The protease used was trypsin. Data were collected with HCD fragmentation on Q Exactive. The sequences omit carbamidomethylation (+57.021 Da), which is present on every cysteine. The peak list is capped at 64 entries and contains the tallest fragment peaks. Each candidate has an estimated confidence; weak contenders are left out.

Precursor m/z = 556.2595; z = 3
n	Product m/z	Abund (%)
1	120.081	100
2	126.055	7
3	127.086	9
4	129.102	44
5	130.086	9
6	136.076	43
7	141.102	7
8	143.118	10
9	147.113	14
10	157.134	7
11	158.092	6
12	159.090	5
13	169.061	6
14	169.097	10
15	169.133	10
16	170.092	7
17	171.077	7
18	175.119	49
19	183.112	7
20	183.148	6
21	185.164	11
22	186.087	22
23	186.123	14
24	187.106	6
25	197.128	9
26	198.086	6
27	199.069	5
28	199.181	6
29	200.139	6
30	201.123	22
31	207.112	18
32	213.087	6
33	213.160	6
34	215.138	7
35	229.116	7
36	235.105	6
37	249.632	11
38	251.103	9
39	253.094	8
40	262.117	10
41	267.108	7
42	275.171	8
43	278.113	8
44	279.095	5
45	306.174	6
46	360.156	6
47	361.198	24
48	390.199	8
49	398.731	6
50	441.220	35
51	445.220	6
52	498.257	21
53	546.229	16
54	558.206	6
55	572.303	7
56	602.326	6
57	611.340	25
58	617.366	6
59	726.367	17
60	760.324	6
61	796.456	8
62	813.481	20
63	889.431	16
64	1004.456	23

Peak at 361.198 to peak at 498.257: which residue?
The step is 137.059; histidine (H) has residue mass 137.059 and matches it.

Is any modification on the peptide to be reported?
No.

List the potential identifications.
QSSFNVDYDLHWR (secure)

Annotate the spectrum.
120.081 immonium F; 136.076 immonium Y; 158.092 y1-NH3; 159.090 immonium W; 175.119 y1; 198.086 b2-H2O; 199.069 b2-NH3; 201.123 int(DL-CO); 207.112 int(SF-CO); 229.116 int(DL); 235.105 int(SF); 249.632 y3^2+; 251.103 int(DY-CO); 262.117 int(FN); 279.095 int(DY); 306.174 y4^2+; 361.198 y2; 445.220 y6^2+; 498.257 y3; 546.229 b5-H2O; 611.340 y4; 726.367 y5; 760.324 b7-H2O; 889.431 y6; 1004.456 y7

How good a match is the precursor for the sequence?
A theoretical m/z of 556.2585 puts the error at +1.9 ppm.

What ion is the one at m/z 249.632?
m/z 249.632 corresponds to y3^2+, i.e. the last 3 residues (HWR), charge 2+.

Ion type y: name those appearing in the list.
y1, y2, y3, y4, y5, y6 and y7.

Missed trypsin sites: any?
No missed cleavages.